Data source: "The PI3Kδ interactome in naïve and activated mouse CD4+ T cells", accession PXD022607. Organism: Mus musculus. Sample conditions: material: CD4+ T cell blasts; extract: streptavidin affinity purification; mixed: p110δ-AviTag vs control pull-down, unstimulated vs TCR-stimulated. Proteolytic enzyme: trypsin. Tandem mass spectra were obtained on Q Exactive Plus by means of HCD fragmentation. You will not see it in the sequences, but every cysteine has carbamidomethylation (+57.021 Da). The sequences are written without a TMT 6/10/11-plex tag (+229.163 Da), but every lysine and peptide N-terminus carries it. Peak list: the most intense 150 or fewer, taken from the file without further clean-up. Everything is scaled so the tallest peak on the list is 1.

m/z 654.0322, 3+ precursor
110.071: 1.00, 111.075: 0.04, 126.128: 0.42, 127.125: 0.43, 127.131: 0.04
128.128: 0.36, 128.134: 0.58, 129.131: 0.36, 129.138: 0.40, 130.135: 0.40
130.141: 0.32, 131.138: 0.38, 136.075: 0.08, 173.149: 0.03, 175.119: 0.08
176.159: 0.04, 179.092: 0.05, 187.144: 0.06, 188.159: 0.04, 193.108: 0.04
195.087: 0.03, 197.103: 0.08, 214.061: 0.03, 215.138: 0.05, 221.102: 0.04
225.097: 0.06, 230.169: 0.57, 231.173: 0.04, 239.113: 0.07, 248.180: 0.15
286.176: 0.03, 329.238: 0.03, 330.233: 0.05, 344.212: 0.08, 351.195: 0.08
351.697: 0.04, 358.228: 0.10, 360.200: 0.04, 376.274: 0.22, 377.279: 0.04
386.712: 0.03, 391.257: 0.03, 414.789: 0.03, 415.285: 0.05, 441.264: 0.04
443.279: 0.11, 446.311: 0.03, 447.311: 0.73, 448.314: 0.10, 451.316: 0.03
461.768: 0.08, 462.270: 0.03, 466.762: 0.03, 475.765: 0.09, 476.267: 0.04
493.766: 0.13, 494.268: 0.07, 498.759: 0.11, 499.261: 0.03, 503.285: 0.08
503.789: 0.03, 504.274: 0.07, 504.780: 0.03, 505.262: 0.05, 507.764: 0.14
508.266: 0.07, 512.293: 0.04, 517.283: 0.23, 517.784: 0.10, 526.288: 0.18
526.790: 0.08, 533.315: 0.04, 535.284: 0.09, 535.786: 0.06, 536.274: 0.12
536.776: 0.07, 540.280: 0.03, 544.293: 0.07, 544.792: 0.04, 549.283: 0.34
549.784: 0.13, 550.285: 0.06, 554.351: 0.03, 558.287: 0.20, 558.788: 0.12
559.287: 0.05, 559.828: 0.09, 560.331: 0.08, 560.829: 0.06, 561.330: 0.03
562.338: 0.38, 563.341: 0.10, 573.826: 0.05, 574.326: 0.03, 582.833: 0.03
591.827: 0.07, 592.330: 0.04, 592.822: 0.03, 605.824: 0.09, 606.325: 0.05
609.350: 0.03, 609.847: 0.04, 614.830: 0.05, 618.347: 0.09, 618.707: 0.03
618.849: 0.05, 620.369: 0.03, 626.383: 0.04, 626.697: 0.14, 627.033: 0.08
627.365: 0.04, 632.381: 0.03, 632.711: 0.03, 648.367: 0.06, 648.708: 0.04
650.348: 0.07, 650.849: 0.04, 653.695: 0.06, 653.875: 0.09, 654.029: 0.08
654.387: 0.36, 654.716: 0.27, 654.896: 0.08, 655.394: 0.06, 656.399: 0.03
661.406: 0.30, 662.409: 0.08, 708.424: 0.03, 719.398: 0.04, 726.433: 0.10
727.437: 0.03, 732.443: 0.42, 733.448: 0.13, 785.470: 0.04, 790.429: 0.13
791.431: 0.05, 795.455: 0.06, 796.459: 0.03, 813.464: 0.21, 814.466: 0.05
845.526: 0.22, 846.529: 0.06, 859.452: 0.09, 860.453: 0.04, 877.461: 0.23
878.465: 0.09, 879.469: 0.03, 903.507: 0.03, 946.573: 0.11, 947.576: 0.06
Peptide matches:
1. QM[+15.9949]LTASHTLAVDAK 0.99
Modifications: oxidation on M2 | Elemental formula: C79[13C]8H148N20[15N]2O26S | Calculated mass: 1959.0865 Da | Precursor error: -6.0 ppm | Explained intensity: 69% | Cleavages seen: 13 of 13 | Organism: Mus musculus | Measured neutral mass: 1959.075 Da | Residues the ladder does not order: none
Peaks accounted for:
110.071,imm. H
111.075,imm. H iso1
126.128,reporter
127.125,reporter
127.131,reporter
128.128,reporter
128.134,reporter
129.131,reporter
129.138,reporter
130.135,reporter
130.141,reporter
131.138,reporter
187.144,LT-CO internal
197.103,SH-CO internal
215.138,LT internal
221.102,HT-H2O internal
225.097,SH internal
230.169,whole tag
231.173,whole tag iso1
239.113,HT internal
286.176,LTA internal
330.233,a1
358.228,b1
376.274,y1
377.279,y1 iso1
441.264,b2-CH4SO
447.311,y2
448.314,y2 iso1
498.759,b7-H2O(2+)
499.261,b7-H2O(2+) iso1
505.262,b2
507.764,b7(2+)
508.266,b7(2+) iso1
533.315,y8-H2O(2+)
549.283,b8-H2O(2+)
549.784,b8-H2O(2+) iso1
550.285,b8-H2O(2+) iso2
554.351,b3-CH4SO
558.287,b8(2+)
558.788,b8(2+) iso1
559.287,b8(2+) iso2
562.338,y3
563.341,y3 iso1
605.824,b9-H2O(2+)
606.325,b9-H2O(2+) iso1
614.830,b9(2+)
618.347,b3
650.348,b10(2+)
650.849,b10(2+) iso1
655.394,b4-CH4SO
656.399,b4-CH4SO iso1
661.406,y4
662.409,y4 iso1
719.398,b4
726.433,b5-CH4SO
727.437,b5-CH4SO iso1
732.443,y5
733.448,y5 iso1
790.429,b5
791.431,b5 iso1
813.464,b6-CH4SO
814.466,b6-CH4SO iso1
845.526,y6
846.529,y6 iso1
859.452,b6-H2O
860.453,b6-H2O iso1
877.461,b6
878.465,b6 iso1
879.469,b6 iso2
946.573,y7
947.576,y7 iso1